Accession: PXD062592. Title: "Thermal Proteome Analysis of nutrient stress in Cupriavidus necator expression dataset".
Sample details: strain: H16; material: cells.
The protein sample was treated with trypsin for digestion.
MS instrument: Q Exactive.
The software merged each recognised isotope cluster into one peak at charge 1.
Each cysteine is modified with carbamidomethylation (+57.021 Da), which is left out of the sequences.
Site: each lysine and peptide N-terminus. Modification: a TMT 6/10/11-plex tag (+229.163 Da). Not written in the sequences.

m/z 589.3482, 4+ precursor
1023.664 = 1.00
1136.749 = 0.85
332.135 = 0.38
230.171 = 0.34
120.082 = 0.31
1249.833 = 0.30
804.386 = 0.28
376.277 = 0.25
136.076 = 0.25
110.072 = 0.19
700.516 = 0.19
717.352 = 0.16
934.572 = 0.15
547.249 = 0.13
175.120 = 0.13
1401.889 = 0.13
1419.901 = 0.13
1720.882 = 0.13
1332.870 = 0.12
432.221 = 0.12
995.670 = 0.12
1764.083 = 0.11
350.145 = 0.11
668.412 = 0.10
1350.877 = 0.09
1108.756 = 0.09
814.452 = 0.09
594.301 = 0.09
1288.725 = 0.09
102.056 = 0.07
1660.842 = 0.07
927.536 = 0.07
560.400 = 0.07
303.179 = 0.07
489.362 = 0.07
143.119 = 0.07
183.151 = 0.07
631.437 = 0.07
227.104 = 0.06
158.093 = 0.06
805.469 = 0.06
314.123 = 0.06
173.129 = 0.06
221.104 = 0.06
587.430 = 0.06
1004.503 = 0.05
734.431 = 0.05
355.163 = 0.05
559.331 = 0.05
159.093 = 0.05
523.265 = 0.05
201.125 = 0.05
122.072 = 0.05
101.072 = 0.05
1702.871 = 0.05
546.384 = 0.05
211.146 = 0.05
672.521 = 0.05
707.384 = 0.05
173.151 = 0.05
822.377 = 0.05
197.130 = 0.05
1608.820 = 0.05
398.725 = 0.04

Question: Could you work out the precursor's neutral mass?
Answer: Computed: 2353.364 Da. Method: (m/z − 1.00728) × 4.

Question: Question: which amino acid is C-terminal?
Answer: Arginine (R).

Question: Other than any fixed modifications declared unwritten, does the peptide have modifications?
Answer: None to report.

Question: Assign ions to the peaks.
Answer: 175.120 -> y1, 303.179 -> y3, 432.221 -> y4, 547.249 -> y5, 717.352 -> y7, 804.386 -> y8, 1004.503 -> y10, 587.430 -> b1, 700.516 -> b2, 1023.664 -> b5, 1136.749 -> b6, 1249.833 -> b7, 1350.877 -> b8, 158.093 -> y1-NH3, 1332.870 -> b8-H2O, 1419.901 -> b9-H2O, 672.521 -> a2, 995.670 -> a5, 1108.756 -> a6, 173.129 -> internal SL-CO, 183.151 -> internal IP-CO, 201.125 -> internal SL, 211.146 -> internal IP, 227.104 -> internal PE, 102.056 -> Imm-E, 230.171 -> whole tag

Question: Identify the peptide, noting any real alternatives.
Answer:
1. KIPPEILTSLSGIDEAGR [very high, 99%]

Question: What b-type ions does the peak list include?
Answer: b1, b2, b5, b6, b7 and b8.

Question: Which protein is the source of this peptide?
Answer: Lon protease (lon, Q0KBK2), residues 151 to 168.

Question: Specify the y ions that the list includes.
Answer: y1, y3, y4, y5, y7, y8 and y10.